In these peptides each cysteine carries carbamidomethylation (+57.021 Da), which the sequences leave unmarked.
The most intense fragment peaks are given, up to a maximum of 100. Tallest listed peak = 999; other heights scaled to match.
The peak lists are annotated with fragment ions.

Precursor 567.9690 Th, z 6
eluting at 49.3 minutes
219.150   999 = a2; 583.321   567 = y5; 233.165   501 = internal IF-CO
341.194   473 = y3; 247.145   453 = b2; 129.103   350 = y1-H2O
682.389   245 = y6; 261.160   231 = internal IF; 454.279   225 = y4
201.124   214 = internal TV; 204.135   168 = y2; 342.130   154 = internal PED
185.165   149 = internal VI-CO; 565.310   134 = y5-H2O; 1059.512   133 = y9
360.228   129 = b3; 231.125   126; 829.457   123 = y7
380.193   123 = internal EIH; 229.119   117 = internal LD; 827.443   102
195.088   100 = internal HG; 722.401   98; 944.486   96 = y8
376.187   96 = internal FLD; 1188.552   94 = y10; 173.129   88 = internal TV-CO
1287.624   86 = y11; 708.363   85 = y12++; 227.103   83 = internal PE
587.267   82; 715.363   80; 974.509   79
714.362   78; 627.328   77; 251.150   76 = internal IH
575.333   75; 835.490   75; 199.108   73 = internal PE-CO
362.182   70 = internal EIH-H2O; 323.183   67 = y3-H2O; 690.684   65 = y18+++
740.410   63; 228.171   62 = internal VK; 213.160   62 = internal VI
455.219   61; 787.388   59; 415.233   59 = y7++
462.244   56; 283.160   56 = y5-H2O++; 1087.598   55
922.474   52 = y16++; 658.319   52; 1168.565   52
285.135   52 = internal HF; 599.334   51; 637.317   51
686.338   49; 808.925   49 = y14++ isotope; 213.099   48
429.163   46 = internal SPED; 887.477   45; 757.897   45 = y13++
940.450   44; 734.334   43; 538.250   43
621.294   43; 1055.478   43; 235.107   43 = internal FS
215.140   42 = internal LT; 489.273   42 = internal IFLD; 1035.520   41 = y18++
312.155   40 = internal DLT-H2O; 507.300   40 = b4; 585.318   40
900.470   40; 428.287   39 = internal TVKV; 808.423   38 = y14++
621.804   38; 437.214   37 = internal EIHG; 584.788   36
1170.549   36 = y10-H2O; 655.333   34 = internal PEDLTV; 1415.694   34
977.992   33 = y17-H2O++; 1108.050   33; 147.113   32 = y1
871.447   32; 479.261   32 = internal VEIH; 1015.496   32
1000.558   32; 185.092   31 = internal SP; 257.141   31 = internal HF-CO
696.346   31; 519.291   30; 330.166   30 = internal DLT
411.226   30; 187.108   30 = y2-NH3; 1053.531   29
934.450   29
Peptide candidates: {"FVIFLDVKHFSPEDLTVKVQ(+0.98)DDFVEIHGK": "near certain"}
Modifications: deamidation on Q20; Calculated monoisotopic mass: 3401.7547 Da; Matched intensity: 78%; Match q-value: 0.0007; Source protein: Alpha-crystallin A chain (CRYAA, P02489); Protein positions: 71-99; Neutral mass: 3401.770 Da; Order taken from the database: F1-V2, L5-S11, P12-E13, D14-L15

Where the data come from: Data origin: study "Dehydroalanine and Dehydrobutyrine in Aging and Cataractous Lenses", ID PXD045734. The material is from Homo sapiens. Sample conditions: material: lens fiber cells; extract: urea-soluble fraction. Cleaved with trypsin. Fragment spectra were generated by HCD and measured on Q Exactive.